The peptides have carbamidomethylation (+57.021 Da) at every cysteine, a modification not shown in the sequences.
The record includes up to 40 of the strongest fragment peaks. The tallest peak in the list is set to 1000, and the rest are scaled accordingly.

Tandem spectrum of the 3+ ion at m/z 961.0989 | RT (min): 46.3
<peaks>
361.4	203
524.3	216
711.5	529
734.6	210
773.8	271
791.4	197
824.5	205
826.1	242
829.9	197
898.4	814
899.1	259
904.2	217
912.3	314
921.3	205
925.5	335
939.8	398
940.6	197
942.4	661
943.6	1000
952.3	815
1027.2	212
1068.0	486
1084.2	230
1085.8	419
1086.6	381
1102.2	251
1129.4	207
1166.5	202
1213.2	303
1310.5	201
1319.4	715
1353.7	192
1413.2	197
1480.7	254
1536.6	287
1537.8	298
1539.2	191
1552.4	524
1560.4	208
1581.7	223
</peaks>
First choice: YSIADYELMPTIAISDADM[+15.9949]M[+15.9949]MDQPK, doubtful or YSIADYELMPTIAISDADMM[+15.9949]M[+15.9949]DQPK, doubtful or YSIADYELMPTIAISDADM[+15.9949]MM[+15.9949]DQPK, doubtful
The peaks do not settle the modification site.
Labelled peaks, taking the likeliest candidate:
<peaks>
361.4	203 "none"
524.3	216 "none"
711.5	529 "none"
734.6	210 "b13 2+ or y13-NH3 2+"
773.8	271 "none"
791.4	197 "b14 2+"
824.5	205 "none"
826.1	242 "b15-H2O 2+"
829.9	197 "none"
898.4	814 "y16 2+"
899.1	259 "none"
904.2	217 "none"
912.3	314 "y7"
921.3	205 "none"
925.5	335 "none"
939.8	398 "none"
940.6	197 "none"
942.4	661 "none"
943.6	1000 "none"
952.3	815 "none"
1027.2	212 "y8"
1068.0	486 "none"
1084.2	230 "none"
1085.8	419 "none"
1086.6	381 "none"
1102.2	251 "none"
1129.4	207 "none"
1166.5	202 "y20 2+"
1213.2	303 "y10"
1310.5	201 "b23-H2O 2+"
1319.4	715 "b23 2+"
1353.7	192 "none"
1413.2	197 "none"
1480.7	254 "none"
1536.6	287 "none"
1537.8	298 "none"
1539.2	191 "none"
1552.4	524 "none"
1560.4	208 "none"
1581.7	223 "b14"
</peaks>

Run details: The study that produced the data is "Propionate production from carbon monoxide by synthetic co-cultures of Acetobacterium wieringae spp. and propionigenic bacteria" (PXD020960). The study covers Acetobacterium wieringae and Anaerotignum neopropionicum DSM 3847. The study asks how a synthetic co-culture of the carboxydotrophic acetogen Acetobacterium wieringae strain JM and the propionigenic Anaerotignum neopropionicum converts carbon monoxide into propionate. Co-cultures grown on CO with acetate were sampled for proteomics at the acetogenic phase (day 4) and at later propionigenic phases (days 11 and 15); gel lanes were cut into slices and measured separately. Cell pellets lysed in SDS buffer with sonication; 60 µg protein run shortly on SDS-PAGE, lane cut into four slices, reduced, alkylated, in-gel trypsin digested, C18 cleanup; nanoLC C18 reversed phase, LTQ-Orbitrap XL positive mode, data-dependent CID MS/MS, label-free quantitation. Conditions of this sample: strain: Acetobacterium wieringae strain JM + Anaerotignum neopropionicum DSM 3847; material: cell pellet; treatment: carbon monoxide with 20 mM acetate; medium: basal medium with 1 mM formate, 0.1 g/L yeast extract, 20 mM acetate, CO/N2/CO2 (50:30:20) headspace; time: day 4; extract: SDS lysate, in-gel trypsin digest; fraction: gel slice 1. The sample was digested using trypsin. MS2 fragmentation method: CID. Low-resolution MS/MS; allow 0.5 m/z on fragment masses.